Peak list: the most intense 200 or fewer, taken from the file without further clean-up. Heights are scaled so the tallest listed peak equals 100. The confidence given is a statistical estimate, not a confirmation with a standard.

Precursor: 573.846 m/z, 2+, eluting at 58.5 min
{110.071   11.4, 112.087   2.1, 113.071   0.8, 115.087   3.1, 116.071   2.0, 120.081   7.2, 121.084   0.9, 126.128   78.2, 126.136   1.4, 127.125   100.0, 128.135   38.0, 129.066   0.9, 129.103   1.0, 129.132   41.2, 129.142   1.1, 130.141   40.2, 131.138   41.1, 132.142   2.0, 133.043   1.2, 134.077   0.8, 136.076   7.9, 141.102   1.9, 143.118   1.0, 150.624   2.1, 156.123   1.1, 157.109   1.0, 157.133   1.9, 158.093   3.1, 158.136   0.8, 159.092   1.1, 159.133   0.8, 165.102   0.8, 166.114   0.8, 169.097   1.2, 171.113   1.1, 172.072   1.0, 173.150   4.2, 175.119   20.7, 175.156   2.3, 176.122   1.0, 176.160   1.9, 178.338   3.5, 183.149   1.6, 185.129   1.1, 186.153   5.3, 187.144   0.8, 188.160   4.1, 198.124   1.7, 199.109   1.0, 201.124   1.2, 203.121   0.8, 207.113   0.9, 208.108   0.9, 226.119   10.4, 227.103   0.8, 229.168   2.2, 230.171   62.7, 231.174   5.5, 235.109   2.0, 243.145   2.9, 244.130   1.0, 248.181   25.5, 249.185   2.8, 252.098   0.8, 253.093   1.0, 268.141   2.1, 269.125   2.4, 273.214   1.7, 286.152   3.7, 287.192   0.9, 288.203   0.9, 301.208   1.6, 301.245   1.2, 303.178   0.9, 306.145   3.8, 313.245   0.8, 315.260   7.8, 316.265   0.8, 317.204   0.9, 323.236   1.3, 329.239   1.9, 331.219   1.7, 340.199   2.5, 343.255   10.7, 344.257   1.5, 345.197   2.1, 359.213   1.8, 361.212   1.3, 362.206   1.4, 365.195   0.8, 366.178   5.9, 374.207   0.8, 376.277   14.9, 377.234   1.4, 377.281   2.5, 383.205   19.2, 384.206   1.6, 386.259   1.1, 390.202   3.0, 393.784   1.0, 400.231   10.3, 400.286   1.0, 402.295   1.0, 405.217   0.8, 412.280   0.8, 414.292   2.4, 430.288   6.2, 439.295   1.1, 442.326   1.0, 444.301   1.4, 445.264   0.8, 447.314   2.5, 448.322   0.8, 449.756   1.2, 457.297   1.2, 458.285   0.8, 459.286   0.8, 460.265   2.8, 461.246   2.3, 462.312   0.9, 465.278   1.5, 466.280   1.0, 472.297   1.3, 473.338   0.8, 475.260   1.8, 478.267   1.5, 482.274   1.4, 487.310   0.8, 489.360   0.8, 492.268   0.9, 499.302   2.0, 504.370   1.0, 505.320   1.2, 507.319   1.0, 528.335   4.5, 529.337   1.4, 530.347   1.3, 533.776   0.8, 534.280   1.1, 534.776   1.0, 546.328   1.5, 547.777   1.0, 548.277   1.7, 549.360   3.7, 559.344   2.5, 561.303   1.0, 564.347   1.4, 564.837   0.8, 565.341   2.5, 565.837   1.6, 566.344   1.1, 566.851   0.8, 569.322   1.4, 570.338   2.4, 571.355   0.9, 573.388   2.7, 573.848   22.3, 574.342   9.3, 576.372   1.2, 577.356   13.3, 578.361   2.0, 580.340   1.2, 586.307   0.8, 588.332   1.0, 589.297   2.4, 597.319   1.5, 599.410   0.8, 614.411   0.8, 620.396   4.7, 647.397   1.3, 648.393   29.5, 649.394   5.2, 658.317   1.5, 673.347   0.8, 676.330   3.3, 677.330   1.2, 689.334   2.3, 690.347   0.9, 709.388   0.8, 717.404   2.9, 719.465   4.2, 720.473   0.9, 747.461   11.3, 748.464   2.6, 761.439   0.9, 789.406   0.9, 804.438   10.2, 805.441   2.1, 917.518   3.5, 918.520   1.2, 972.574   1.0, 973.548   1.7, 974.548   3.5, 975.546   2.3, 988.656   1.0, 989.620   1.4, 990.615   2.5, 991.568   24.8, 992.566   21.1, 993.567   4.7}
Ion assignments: 175.119 -> y1, 303.178 -> y2, 400.231 -> y3, 499.302 -> y4, 570.338 -> y5, 717.404 -> y6, 804.438 -> y7, 343.255 -> b1, 430.288 -> b2, 577.356 -> b3, 648.393 -> b4, 747.461 -> b5, 972.574 -> b7, 157.109 -> y1-H2O, 158.093 -> y1-NH3, 286.152 -> y2-NH3, 383.205 -> y3-NH3, 482.274 -> y4-NH3, 412.280 -> b2-H2O, 559.344 -> b3-H2O, 315.260 -> a1, 402.295 -> a2, 549.360 -> a3, 620.396 -> a4, 719.465 -> a5, 564.837 -> parent-H2O++, 573.848 -> parent++, 306.145 -> int. SFA, 405.217 -> int. SFAV, 112.087 -> imm R-NH3, 120.081 -> imm F, 230.171 -> cleaved tag, 126.128 -> reporter, 126.136 -> reporter, 127.125 -> reporter, 128.135 -> reporter, 129.132 -> reporter, 129.142 -> reporter, 130.141 -> reporter, 131.138 -> reporter, 121.084 -> imm F isotope, 132.142 -> reporter isotope, 176.122 -> y1 isotope, 231.174 -> cleaved tag isotope, 316.265 -> a1 isotope, 344.257 -> b1 isotope, 384.206 -> y3-NH3 isotope, 578.361 -> b3 isotope, 649.394 -> b4 isotope, 720.473 -> a5 isotope, 748.464 -> b5 isotope, 805.441 -> y7 isotope
Best hit: [TMT6plex]-LSFAVPQR
Confidence in the match: high
Monoisotopic mass: 1145.6760 Da
Matched intensity: 65%
Backbone bonds with an ion: 7 of 7
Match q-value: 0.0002
Protein's organism: Homo sapiens
Measured neutral mass: 1145.677 Da

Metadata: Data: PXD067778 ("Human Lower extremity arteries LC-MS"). The specimen is from Homo sapiens. The study screens proteins in lower extremity arteries from patients with type 2 diabetes and from non-diabetic controls to find therapeutic targets for diabetic vascular complications. Three diabetic and three control artery samples, obtained at amputation, were labelled with a 6-plex TMT and measured together in repeated injections. Experimental condition: material: lower extremity artery. Proteolysis was carried out with trypsin. Note that the data were acquired on TripleTOF 5600 with HCD fragmentation.